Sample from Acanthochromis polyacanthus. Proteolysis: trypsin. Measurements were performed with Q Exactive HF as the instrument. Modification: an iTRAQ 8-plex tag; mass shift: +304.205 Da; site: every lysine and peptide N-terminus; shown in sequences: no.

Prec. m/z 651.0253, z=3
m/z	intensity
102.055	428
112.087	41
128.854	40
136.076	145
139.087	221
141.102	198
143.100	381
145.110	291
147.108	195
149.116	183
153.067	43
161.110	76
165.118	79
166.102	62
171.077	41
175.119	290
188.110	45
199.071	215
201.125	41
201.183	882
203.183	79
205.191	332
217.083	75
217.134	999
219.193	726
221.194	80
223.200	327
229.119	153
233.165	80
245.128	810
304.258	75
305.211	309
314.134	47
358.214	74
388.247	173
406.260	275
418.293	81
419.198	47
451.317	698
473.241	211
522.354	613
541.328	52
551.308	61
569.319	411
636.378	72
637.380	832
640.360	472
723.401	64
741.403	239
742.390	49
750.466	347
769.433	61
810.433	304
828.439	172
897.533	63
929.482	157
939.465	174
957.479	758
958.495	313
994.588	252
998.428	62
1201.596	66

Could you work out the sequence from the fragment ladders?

The precursor is at m/z 651.0253, its charge is 3+, and its neutral mass is 1950.054 Da.

y ladder, read from the C-terminal end, beginning with water plus a proton (19.018):
y1 451.317: +432.299 = K(+304.21)
y2 522.354: +71.037 = A
y3 637.380: +115.026 = D
y4 750.466: +113.086 = L/I
y5 897.533: +147.067 = F
y6 994.588: +97.055 = P
From the final y ion to the whole peptide (MH+): 956.47 = a gap of unknown composition

Take a proton (1.007) as the start and read the b series from the N-terminus:
b1 406.260: +405.253 = T with the terminal +304.21
b2 569.319: +163.059 = Y
b3 640.360: +71.041 = A
b4 741.403: +101.043 = T
b5 828.439: +87.036 = S
b6 957.479: +129.040 = E
b8 1201.596: +244.117 = a gap that could be F + P, or L/I + M

TYATSEPFIDAK is the matched peptide, and its calculated mass is 1950.056 Da. Note that the steps do not separate L from I.

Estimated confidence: 99%
Labelled peaks:
Imm-E: 102.055
Imm-Y: 136.076
intact tag: 305.211
int SEP: 314.134
int PFI: 358.214
b(1): 406.260
y(1): 451.317
int PFID: 473.241
y(2): 522.354
a(2): 541.328
b(2)-H2O: 551.308
b(2): 569.319
y(3): 637.380
b(3): 640.360
b(4)-H2O: 723.401
b(4): 741.403
y(4): 750.466
b(5)-H2O: 810.433
b(5): 828.439
y(5): 897.533
a(6): 929.482
b(6)-H2O: 939.465
b(6): 957.479
y(6): 994.588
b(8): 1201.596